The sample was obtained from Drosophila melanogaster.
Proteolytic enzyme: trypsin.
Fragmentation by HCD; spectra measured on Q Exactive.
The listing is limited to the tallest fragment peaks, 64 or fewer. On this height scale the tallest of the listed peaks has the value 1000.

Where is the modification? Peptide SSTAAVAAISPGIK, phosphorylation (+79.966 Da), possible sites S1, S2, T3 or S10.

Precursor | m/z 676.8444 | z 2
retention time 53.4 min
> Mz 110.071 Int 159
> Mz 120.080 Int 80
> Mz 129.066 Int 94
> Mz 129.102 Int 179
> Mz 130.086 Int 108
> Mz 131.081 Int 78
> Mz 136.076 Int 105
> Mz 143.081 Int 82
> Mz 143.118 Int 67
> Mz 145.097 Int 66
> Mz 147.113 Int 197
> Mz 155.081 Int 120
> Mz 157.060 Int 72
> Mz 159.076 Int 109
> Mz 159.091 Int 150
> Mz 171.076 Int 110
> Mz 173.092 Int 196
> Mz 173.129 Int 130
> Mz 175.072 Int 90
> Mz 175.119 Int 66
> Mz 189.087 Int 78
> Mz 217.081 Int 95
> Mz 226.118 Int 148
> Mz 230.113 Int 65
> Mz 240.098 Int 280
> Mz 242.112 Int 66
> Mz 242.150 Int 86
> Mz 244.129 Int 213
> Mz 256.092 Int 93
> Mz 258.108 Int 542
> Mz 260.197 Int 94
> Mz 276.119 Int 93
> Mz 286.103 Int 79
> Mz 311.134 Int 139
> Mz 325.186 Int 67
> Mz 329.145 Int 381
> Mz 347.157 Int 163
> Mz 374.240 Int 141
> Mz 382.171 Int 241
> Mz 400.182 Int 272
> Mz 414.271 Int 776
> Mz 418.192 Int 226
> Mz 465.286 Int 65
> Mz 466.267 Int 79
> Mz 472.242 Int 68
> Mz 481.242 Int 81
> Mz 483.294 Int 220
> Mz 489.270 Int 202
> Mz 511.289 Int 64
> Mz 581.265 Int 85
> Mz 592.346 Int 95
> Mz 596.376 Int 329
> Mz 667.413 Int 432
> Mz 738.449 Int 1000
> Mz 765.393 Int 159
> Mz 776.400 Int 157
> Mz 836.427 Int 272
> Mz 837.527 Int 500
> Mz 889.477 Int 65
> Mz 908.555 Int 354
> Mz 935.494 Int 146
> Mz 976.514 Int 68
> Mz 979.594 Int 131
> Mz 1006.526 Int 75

Compatible with b4+ at 347.157, b5+ at 418.192 and y8+ at 836.427: S10. Not compatible: T3. The assignment to S10 agrees with b4+ at 347.157, b5+ at 418.192 and y8+ at 836.427, while the assignment to S2 does not. The site that agrees with b4+ at 347.157, b5+ at 418.192 and y8+ at 836.427 is S10 and not S1. SSTAAVAAIS(ph)PGIK, with S10 as the site.

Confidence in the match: very high
Annotation:
129.10 → y1-H2O+
130.09 → y1-NH3+
143.08 → AA internal
145.10 → TA-CO internal
147.11 → y1+
155.08 → PG internal
157.06 → b2-H2O+
171.08 → ST-H2O internal
173.09 → TA internal
175.07 → b2+
189.09 → ST internal
226.12 → TAA-H2O internal
242.15 → AAV internal
244.13 → TAA internal
258.11 → b3-H2O+
260.20 → y2+
276.12 → b3+
329.15 → b4-H2O+
347.16 → b4+
400.18 → b5-H2O+
414.27 → y4+
418.19 → b5+
483.29 → y5-H3PO4+
581.27 → y5+
596.38 → y6-H3PO4+
667.41 → y7-H3PO4+
738.45 → y8-H3PO4+
765.39 → y7+
836.43 → y8+
837.53 → y9-H3PO4+
908.56 → y10-H3PO4+
935.49 → y9+
979.59 → y11-H3PO4+
1006.53 → y10+